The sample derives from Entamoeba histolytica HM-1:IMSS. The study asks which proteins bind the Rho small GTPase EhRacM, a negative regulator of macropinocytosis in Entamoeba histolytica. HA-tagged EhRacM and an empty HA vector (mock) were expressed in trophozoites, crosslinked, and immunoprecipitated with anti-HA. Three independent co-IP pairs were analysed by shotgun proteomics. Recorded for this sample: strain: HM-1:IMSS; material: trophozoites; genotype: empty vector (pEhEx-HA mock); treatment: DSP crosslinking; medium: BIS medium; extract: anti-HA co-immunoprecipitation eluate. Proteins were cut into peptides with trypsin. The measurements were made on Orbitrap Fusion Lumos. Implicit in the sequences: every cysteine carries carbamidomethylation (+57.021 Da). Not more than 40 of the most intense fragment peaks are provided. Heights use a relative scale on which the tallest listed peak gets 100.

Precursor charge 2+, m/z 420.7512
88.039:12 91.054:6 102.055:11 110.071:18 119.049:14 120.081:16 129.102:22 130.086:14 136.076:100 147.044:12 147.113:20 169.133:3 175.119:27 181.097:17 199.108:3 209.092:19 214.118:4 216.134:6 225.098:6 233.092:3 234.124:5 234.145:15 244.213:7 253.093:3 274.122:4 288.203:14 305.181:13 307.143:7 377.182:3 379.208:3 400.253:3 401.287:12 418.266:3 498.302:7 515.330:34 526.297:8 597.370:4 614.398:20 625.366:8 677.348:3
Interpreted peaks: 515.330 is y4 | 175.119 is y1 | 614.398 is y5 | 209.092 is b2-H2O | 288.203 is y2 | 401.287 is y3 | 102.055 is a1 | 498.302 is y4-NH3 | 597.370 is y5-NH3 | 199.108 is a2
Candidate peptides:
1. EPVNIIR, firm
Modifications: none | Formula: C37H65N11O11 | Calculated mass: 839.4865 Da | Mass error: +1.6 ppm | Explained intensity: 30% | Backbone bonds with an ion: 5 of 6 | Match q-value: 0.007 | Neutral mass: 839.488 Da